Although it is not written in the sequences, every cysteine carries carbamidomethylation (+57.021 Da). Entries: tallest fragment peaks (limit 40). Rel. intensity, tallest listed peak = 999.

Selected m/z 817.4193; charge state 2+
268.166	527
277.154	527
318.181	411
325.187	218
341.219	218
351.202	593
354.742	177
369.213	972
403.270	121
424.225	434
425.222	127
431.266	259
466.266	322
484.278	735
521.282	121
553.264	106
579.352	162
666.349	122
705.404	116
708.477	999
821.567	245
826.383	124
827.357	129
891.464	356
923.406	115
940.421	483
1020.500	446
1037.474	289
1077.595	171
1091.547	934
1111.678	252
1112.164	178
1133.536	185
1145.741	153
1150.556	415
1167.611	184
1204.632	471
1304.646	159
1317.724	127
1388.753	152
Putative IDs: {"IYFIECNPLPGLTP": 0.99}
Mods: only the fixed ones | Calculated monoisotopic mass: 1632.8222 Da | Error: +1.2 ppm | Matched intensity: 46% | Cleavages seen: 8 of 13 | Source protein: D-alanine-D-alanine ligase family protein (MXAN_4097, Q1D4Z8) | Residues: 629-642 | Precursor neutral mass: 1632.824 Da | Stretches of unproven order: I1-Y2, I4-E5, P10-G11, L12-P14
Annotation: 268.17 [int LPG]; 277.15 [b2+]; 325.19 [int NPL]; 369.21 [y4-H2O+]; 424.23 [b3+]; 466.27 [y5-H2O+]; 484.28 [y5+]; 553.26 [int YFIE]; 579.35 [y6-H2O+]; 666.35 [b5+]; 826.38 [b6+]; 923.41 [b7-NH3+]; 940.42 [b7+]; 1037.47 [b8+]; 1133.54 [b9-NH3+]; 1150.56 [b9+]; 1304.65 [b11+]

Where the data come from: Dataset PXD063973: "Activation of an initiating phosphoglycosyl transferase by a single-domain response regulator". Organism: Myxococcus xanthus DK 1622. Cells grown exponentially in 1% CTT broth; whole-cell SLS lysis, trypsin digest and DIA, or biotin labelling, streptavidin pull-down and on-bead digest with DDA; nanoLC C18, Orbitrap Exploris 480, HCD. The sample: strain: DK1622 background; material: cells. Enzyme used for proteolysis: trypsin. Spectra were acquired by HCD fragmentation; the instrument was Orbitrap Exploris 480.